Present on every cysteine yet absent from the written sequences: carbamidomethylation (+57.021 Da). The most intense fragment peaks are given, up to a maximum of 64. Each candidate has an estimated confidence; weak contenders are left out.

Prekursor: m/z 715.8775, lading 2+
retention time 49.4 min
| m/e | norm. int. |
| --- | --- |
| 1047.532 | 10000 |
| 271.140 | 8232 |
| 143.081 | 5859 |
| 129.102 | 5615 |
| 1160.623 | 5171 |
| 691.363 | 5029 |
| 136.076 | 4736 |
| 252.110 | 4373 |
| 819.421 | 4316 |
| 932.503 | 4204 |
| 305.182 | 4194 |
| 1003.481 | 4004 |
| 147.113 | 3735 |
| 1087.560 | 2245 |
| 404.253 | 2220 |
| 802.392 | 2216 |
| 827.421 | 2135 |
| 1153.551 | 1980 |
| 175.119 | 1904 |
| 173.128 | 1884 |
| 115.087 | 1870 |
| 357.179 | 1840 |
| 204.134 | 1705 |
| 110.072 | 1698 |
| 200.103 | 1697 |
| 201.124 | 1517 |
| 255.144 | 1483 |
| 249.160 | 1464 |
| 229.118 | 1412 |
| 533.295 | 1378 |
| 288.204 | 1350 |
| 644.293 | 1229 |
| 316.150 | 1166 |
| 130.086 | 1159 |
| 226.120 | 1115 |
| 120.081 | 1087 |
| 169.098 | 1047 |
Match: AAQIDIQSAEVTGK
Probability: 0.99
Mods: none
Chemical formula: C60H103N17O23
Monoisotopic mass: 1429.7413 Da
Precursor error: -0.6 ppm
Share of listed intensity explained: 71%
Backbone bonds with an ion: 12 of 13
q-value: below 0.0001
Source protein: folate gamma-glutamyl hydrolase (A0A3Q7IAQ5)
Annotation: 115.087 -> a2, 129.102 -> y1-H2O, 130.086 -> y1-NH3, 143.081 -> b2, 147.113 -> y1, 173.128 -> int(VT-CO), 200.103 -> int(AQ), 201.124 -> int(VT), 204.134 -> y2, 229.118 -> int(ID), 271.140 -> b3, 305.182 -> y3, 357.179 -> int(QID), 404.253 -> y4, 533.295 -> y5, 691.363 -> y7, 802.392 -> y8-NH3, 819.421 -> y8, 827.421 -> b8, 932.503 -> y9, 1047.532 -> y10, 1160.623 -> y11

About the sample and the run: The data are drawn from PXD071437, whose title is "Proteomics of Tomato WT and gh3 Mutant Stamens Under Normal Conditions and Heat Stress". Taxonomy: Solanum lycopersicum. The sample: strain: Micro-Tom; material: stamens from 10 mm floral buds. The digestion used trypsin. Acquired on Q Exactive.